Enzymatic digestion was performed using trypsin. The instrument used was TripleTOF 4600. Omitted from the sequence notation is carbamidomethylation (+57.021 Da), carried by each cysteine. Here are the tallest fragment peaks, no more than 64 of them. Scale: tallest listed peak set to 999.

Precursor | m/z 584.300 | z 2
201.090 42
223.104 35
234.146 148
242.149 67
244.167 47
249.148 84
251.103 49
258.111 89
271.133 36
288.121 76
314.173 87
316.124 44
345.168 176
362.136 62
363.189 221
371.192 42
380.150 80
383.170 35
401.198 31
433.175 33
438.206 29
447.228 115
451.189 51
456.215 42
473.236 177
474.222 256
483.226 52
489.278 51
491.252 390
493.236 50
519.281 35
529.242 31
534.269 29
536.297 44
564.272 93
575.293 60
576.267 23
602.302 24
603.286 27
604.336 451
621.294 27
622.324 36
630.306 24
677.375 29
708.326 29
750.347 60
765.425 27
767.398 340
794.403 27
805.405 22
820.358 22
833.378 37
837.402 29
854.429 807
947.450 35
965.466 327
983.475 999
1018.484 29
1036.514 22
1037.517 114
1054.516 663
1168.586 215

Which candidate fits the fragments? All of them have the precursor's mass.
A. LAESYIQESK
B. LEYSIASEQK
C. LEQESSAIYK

A: LAESYIQESK. b and y ions matched to peaks: 12 for A, 3 for B and 2 for C.

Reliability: 99%
Peak annotations: 234.15 -> y2+ | 363.19 -> y3+ | 491.25 -> y4+ | 604.34 -> y5+ | 767.40 -> y6+ | 854.43 -> y7+ | 983.48 -> y8+ | 1054.52 -> y9+ | 314.17 -> b3+ | 401.20 -> b4+ | 564.27 -> b5+ | 805.41 -> b7+ | 473.24 -> y4-H2O+ | 474.22 -> y4-NH3+ | 837.40 -> y7-NH3+ | 965.47 -> y8-H2O+ | 483.23 -> y8-H2O++ | 1036.51 -> y9-H2O+ | 575.29 -> precursor-H2O++ | 201.09 -> int(AE) | 251.10 -> int(SY) | 258.11 -> int(QE) | 288.12 -> int(AES) | 362.14 -> int(ESY-H2O) | 380.15 -> int(ESY) | 451.19 -> int(AESY) | 493.24 -> int(ESYI)